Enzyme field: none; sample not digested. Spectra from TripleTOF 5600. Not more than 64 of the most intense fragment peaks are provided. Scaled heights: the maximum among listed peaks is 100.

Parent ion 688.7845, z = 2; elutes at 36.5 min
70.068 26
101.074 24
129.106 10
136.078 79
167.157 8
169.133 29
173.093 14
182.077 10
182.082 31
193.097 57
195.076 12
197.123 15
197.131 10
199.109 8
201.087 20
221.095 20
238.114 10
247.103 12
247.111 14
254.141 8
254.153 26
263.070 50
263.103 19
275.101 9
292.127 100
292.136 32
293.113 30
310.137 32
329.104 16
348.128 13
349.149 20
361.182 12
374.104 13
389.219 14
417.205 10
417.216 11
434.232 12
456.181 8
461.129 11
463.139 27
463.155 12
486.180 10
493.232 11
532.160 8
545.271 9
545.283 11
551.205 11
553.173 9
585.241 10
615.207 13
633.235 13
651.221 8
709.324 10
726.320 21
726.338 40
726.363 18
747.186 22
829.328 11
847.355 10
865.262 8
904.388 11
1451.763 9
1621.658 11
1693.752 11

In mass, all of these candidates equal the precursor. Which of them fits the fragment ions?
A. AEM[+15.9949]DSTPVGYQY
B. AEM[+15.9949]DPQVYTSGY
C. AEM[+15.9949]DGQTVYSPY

A
Counting the matched b and y ions gives 9 for A, 4 for B and 4 for C.

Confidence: 0.99
Assignments:
m/z 182.082: y1+
m/z 310.137: y2+
m/z 726.338: y6+
m/z 201.087: b2+
m/z 348.128: b3+
m/z 463.155: b4+
m/z 651.221: b6+
m/z 847.355: b8+
m/z 904.388: b9+
m/z 293.113: y2-NH3+
m/z 456.181: y3-NH3+
m/z 709.324: y6-NH3+
m/z 829.328: b8-H2O+
m/z 173.093: a2+
m/z 254.153: internal-PVG
m/z 417.216: internal-PVGY
m/z 545.271: internal-PVGYQ
m/z 70.068: Imm-P
m/z 136.078: Imm-Y